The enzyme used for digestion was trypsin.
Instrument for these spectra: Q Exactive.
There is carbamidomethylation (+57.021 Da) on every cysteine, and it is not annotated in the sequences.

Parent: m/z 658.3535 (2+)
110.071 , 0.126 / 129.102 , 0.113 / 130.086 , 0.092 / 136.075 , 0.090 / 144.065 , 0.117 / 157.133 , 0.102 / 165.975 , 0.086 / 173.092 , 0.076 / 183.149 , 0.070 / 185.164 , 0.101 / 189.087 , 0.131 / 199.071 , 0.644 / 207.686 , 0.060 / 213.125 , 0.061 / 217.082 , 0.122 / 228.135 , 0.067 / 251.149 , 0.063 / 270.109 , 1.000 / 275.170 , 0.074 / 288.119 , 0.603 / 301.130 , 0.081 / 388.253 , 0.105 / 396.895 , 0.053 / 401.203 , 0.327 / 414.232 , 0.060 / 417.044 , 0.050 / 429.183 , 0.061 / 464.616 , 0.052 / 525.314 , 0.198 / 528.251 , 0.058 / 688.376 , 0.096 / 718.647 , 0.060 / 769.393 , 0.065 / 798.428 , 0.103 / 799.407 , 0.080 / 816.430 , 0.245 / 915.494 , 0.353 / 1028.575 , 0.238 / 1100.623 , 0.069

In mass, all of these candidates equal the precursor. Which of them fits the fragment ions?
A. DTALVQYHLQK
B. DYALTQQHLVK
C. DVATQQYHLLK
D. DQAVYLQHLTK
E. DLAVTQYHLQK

Chosen: A (DTALVQYHLQK). How many b and y ions does each candidate match? 10 for A, 0 for B, 0 for C, 0 for D and 5 for E.

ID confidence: confident
Peak assignments:
y_2+ 275.170
y_3+ 388.253
y_4+ 525.314
y_5+ 688.376
y_6+ 816.430
y_7+ 915.494
y_8+ 1028.575
b_2+ 217.082
b_3+ 288.119
b_4+ 401.203
y_1-H2O+ 129.102
y_1-NH3+ 130.086
y_6-NH3+ 799.407
b_2-H2O+ 199.071
b_3-H2O+ 270.109
a_2+ 189.087
TA internal 173.092
VQ internal 228.135
HL internal 251.149
YH internal 301.130
VQYH internal 528.251
H immonium 110.071
Y immonium 136.075